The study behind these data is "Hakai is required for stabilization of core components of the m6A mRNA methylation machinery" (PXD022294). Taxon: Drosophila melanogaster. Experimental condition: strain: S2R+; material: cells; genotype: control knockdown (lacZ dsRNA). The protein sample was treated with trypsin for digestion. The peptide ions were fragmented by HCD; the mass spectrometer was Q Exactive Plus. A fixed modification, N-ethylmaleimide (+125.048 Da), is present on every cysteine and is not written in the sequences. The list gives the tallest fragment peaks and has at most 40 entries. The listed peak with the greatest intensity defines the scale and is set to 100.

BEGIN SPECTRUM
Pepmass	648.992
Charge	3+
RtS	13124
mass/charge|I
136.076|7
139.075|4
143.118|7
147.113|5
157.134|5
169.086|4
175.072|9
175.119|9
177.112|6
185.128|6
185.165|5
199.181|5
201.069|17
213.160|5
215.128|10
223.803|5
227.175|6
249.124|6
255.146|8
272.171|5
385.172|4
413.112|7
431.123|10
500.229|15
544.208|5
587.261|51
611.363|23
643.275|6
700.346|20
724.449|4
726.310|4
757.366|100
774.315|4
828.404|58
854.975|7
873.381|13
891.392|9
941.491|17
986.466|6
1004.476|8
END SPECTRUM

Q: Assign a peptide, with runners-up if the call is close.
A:
* DSCLVTFLLAGISCPR (99%)

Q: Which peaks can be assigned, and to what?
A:
757.366 y6
828.404 y7
587.261 y4
700.346 y5
941.491 y8
500.229 y3
873.381 b7-H2O
431.123 b3
175.072 a2
175.119 y1
891.392 b7
255.146 y2-NH3
1004.476 b8
413.112 b3-H2O
249.124 int(TF)
986.466 b8-H2O
643.275 b5
185.128 int(LA)
227.175 int(LL)
544.208 b4
157.134 int(LA-CO)
213.160 int(LV)
185.165 int(LV-CO)
199.181 int(LL-CO)
272.171 y2
726.310 b6-H2O

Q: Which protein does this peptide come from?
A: Staphylococcal nuclease domain-containing protein 1 (Tudor-SN, Q9W0S7), residues 557 to 572.

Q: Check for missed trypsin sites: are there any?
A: No missed cleavages.

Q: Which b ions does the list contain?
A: b3, b4, b5, b7 and b8.

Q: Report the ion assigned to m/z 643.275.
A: At m/z 643.275: b5, corresponding to the first 5 residues (DSCLV), charge 1+.